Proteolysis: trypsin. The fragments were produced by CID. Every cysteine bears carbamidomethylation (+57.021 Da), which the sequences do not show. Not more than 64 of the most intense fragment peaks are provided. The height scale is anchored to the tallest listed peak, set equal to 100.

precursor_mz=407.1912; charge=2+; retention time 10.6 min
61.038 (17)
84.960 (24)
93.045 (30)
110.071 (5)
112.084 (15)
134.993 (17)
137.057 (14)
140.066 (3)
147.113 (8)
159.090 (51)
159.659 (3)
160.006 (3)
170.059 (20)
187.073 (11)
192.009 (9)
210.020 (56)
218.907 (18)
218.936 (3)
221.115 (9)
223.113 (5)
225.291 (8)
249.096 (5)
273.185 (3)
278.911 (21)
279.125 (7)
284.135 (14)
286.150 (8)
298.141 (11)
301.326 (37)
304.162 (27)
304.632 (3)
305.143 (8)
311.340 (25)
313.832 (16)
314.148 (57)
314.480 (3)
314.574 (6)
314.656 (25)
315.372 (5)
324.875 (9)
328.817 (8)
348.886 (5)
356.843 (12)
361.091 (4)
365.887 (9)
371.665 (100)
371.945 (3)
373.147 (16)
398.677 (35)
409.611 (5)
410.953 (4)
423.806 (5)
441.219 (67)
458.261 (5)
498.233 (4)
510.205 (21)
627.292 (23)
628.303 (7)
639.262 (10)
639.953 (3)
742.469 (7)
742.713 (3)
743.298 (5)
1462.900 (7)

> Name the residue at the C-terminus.
Arginine (R).

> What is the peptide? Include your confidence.
SMPGHER
Est. probability: 0.85

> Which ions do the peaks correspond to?
304.162 is y2; 441.219 is y3; 498.233 is y4; 373.147 is b4; 510.205 is b5; 639.262 is b6; 286.150 is y2-H2O; 398.677 is precursor-NH3 2+; 110.071 is immonium H

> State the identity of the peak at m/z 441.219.
The ion observed at m/z 441.219 is y3. It represents the last 3 residues (HER), charge 1+.

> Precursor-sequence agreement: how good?
By calculation the m/z is 407.1872, which means an error of +9.7 ppm.